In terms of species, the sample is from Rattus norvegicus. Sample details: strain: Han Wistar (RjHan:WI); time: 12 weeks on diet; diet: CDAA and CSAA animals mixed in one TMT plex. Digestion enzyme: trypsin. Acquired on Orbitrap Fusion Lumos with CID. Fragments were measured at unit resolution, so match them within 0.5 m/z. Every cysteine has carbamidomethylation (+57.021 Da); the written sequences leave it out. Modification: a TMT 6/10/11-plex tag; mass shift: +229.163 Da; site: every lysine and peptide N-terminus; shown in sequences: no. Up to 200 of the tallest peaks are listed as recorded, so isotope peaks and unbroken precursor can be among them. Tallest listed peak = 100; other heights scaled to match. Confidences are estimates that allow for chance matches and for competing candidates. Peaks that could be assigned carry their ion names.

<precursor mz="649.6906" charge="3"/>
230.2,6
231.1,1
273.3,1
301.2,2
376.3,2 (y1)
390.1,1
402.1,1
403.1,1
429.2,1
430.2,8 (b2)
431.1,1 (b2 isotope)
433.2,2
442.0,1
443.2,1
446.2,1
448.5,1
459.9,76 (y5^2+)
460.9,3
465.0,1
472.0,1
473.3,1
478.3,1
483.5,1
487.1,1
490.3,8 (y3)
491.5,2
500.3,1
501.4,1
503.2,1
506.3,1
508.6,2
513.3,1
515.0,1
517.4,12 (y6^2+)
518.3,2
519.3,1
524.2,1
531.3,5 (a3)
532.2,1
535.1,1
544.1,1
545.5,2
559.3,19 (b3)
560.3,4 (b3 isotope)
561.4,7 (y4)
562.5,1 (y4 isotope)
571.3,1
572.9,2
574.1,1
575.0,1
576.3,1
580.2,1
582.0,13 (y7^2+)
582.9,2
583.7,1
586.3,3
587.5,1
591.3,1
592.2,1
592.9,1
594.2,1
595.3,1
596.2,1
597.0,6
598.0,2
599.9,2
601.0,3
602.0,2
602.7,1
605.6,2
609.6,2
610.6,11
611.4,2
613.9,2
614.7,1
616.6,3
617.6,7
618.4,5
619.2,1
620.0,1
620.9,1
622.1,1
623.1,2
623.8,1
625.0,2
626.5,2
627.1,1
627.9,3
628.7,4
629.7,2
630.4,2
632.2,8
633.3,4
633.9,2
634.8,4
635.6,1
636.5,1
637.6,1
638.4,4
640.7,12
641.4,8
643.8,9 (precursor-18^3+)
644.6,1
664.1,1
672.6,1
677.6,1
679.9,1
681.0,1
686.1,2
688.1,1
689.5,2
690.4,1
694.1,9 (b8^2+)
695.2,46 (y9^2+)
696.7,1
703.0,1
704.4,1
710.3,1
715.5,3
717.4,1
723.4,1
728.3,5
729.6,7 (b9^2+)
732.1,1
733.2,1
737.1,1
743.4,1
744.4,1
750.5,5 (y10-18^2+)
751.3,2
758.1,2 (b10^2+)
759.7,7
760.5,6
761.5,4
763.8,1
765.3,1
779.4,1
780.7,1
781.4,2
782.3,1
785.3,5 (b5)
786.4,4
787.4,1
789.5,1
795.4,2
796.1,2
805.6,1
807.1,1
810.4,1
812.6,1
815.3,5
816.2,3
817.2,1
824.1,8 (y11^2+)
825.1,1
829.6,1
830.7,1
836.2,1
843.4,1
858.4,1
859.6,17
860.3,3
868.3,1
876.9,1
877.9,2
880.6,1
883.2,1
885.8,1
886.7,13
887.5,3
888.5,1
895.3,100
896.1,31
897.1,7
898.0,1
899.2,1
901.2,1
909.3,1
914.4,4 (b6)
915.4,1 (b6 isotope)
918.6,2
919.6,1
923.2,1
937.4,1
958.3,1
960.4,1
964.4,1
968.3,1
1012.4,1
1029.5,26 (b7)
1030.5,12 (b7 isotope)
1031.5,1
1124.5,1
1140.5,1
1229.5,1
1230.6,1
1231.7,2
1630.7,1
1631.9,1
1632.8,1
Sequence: AEEPEEDKAGGK
Assignment confidence: 0.99
Molecular formula: C75[13C]12H142N17[15N]3O29 | Calculated mass: 1946.0565 Da | Intensity explained: 39% | Backbone bonds with an ion: 10 of 11 | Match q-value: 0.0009 | Observed mass: 1946.050 Da | Order not shown by the fragments: P4-E5